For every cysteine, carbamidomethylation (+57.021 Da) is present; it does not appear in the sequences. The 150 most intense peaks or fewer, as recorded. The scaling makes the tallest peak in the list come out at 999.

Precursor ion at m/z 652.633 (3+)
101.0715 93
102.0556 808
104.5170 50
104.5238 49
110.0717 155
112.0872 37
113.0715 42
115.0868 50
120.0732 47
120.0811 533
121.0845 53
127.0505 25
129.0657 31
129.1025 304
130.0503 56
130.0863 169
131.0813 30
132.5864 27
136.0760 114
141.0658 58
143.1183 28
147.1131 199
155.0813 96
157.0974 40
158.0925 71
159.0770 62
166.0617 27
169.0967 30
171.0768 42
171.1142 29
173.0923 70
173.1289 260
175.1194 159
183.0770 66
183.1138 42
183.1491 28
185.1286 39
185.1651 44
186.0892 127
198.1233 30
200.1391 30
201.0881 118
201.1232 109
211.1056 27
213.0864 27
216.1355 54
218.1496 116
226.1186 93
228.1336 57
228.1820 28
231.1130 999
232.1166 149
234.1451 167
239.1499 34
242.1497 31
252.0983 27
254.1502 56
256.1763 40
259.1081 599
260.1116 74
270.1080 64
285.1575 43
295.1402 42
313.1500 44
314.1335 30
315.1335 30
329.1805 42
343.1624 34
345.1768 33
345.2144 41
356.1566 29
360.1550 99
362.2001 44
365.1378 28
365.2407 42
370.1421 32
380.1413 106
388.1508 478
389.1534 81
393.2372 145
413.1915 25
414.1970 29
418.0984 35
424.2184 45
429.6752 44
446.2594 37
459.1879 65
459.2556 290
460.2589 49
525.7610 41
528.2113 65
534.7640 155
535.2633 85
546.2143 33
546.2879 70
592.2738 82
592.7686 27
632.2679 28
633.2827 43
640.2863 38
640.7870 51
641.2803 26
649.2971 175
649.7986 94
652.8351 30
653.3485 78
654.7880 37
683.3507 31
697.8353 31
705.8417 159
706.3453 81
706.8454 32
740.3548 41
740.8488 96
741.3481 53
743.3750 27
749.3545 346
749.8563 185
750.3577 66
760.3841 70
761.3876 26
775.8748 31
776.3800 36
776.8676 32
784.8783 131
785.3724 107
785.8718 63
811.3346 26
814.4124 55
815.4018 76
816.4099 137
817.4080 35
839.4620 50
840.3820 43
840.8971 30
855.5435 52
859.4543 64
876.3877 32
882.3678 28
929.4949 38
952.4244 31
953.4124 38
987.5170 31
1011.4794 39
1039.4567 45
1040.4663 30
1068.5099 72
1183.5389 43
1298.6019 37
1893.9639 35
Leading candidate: [Gln->pyro-Glu]-QFEASLNDGGDRHSPQSK
Assignment confidence: 0.99
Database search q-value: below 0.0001
Neutral mass: 1954.877 Da
Order taken from the database: Q1-F2, G10-D11
Annotated peaks: 101.07: Imm-Q, 102.06: Imm-E, 110.07: Imm-H, 112.09: Imm-R-17, 120.08: Imm-F, 121.08: Imm-F M+1, 129.10: y1-18, 130.09: y1-17, 131.08: int AS-28, 141.07: int AS-18, 147.11: y1, 159.08: int AS, 173.09: y3-17^2, 173.13: int SL-28, 183.08: int EA-18, 183.11: int SL-18, 198.12: int PQ-28, 200.14: int LN-28, 201.09: int EA, 201.12: int SL, 216.14: y2-18, 226.12: int PQ, 228.13: int LN, 231.11: a2, 232.12: a2 M+1, 234.15: y2, 259.11: b2, 260.11: b2 M+1, 295.14: int SPQ-18, 313.15: int SPQ, 343.16: int LND, 345.18: y3-17, 360.16: a3, 362.20: y3, 370.14: b3-18, 388.15: b3, 389.15: b3 M+1, 459.19: b4, 459.26: y4, 460.26: y4 M+1, 525.76: y10-18^2, 528.21: b5-18, 534.76: y10^2, 535.26: y10^2 M+1, 546.21: b5, 546.29: y5, 592.27: y11^2, 640.29: y12-18^2, 640.79: y12-17^2, 641.28: b6-18, 649.30: y12^2, 649.80: y12^2 M+1, 683.35: y6, 705.84: y13^2, 706.35: y13^2 M+1, 706.85: y13^2 M+2, 740.35: y14-18^2, 740.85: y14-17^2, 741.35: y14-17^2 M+1, 749.35: y14^2, 749.86: y14^2 M+1, 750.36: y14^2 M+2, 775.87: y15-18^2, 776.38: y15-18^2 M+1, 784.88: y15^2, 839.46: y7, 840.38: y16-18^2, 840.90: y16-17^2, 1011.48: y9, 1068.51: y10, 1183.54: y11

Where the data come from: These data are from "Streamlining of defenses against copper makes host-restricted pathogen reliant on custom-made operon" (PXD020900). The material is from Bordetella bronchiseptica. Enzyme: trypsin. Instrument: Q Exactive.